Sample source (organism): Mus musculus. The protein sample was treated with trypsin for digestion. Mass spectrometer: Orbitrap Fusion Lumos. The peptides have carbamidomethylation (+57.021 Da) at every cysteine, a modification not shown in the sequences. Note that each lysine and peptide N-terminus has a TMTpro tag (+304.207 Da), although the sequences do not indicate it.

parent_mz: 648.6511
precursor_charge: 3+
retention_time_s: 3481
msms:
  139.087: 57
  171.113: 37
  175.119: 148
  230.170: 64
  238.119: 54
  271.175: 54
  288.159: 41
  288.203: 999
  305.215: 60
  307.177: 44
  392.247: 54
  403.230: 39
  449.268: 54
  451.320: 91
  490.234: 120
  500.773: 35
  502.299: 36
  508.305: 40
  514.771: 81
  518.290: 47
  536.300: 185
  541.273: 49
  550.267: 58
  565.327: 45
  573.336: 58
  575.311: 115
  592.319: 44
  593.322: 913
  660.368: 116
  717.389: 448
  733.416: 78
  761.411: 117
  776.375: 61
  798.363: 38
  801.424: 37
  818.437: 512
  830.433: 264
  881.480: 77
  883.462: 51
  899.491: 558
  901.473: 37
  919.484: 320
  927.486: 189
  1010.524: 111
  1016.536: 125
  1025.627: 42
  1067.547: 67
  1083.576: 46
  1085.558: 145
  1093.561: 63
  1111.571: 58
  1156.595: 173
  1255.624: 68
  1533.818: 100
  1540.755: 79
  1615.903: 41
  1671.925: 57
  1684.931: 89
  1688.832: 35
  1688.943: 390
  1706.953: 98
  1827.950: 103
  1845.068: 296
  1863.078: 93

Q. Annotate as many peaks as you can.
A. {"175.12": "y1 +R", "288.20": "y2 +I", "403.23": "y3 +D", "502.30": "y4 +V", "573.34": "y5 +A", "660.37": "y6 +S", "717.39": "y7 +G", "818.44": "y8 +T", "919.48": "y9 +T", "1016.54": "y10 +P", "392.25": "b1 +S", "449.27": "b2 +G", "536.30": "b3 +S", "593.32": "b4 +G", "761.41": "b6 +PA", "271.18": "y2-NH3", "901.47": "y9-H2O", "1085.56": "y11-H3PO4", "1156.60": "y12-H3PO4", "518.29": "b3-H2O", "575.31": "b4-H2O", "830.43": "b7-H3PO4", "927.49": "b8-H3PO4", "508.31": "a3", "565.33": "a4", "733.42": "a6", "171.11": "int AV", "305.22": "intact tag"}

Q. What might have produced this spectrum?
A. SGSGPAS[+79.9663]PTTGSAVDIR 99%

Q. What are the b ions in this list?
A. b1, b2, b3, b4 and b6.